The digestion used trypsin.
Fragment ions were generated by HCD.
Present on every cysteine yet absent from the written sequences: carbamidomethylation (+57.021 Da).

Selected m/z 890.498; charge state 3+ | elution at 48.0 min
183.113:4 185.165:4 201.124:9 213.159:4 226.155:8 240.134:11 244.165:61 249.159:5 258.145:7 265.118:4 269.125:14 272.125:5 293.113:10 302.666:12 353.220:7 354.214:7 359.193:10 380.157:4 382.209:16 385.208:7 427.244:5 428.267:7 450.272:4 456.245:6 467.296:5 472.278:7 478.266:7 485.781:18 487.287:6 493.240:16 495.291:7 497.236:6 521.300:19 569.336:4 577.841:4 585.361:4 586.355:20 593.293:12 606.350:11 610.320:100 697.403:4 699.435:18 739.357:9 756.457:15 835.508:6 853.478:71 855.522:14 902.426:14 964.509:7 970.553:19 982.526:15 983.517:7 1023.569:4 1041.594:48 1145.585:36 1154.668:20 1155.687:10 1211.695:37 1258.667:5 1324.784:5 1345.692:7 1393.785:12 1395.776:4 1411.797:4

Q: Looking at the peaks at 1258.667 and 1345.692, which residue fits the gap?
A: The gap equals 87.025 and corresponds to serine (S), which has a residue mass of 87.032.

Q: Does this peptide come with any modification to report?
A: No.

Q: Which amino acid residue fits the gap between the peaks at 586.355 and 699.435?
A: For a gap of 113.080, the match is leucine or isoleucine (L/I), with residue mass 113.084.

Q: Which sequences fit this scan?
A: KGTSLVLGVDALGLSIYEPGNLLDPK [99%]

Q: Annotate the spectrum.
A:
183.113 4 int(SL-H2O)
185.165 4 int(LV-CO)
201.124 9 int(SL)
213.159 4 int(LV)
226.155 8 y2-H2O
240.134 11 int(GLS-H2O)
244.165 61 y2
249.159 5 unassigned
258.145 7 int(GLS)
265.118 4 int(YE-CO)
269.125 14 int(PGN)
272.125 5 int(GVD)
293.113 10 int(YE)
302.666 12 unassigned
353.220 7 unassigned
354.214 7 unassigned
359.193 10 y3
380.157 4 unassigned
382.209 16 int(PGNL)
385.208 7 int(LGVD)
427.244 5 y8 2+
428.267 7 b9 2+
450.272 4 unassigned
456.245 6 int(NLLD)
467.296 5 unassigned
472.278 7 y4
478.266 7 unassigned
485.781 18 b10 2+
487.287 6 b5
493.240 16 unassigned
495.291 7 int(PGNLL)
497.236 6 unassigned
521.300 19 b11 2+
569.336 4 b6-NH3
577.841 4 b12 2+
585.361 4 y5
586.355 20 b6
593.293 12 unassigned
606.350 11 b13 2+
610.320 100 int(PGNLLD)
697.403 4 b15-H2O 2+
699.435 18 b7
739.357 9 unassigned
756.457 15 b8
835.508 6 unassigned
853.478 71 y8
855.522 14 b9
902.426 14 unassigned
964.509 7 y9-H2O
970.553 19 b10
982.526 15 y9
983.517 7 unassigned
1023.569 4 b11-H2O
1041.594 48 b11
1145.585 36 y10
1154.668 20 b12
1155.687 10 unassigned
1211.695 37 b13
1258.667 5 y11
1324.784 5 b14
1345.692 7 y12
1393.785 12 b15-H2O
1395.776 4 unassigned
1411.797 4 b15

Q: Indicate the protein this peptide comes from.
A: Antigen II/3 (elp, Q05768), residues 214 to 239.

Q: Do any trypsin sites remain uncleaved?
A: Yes, 1; the enzyme did not cut after K1.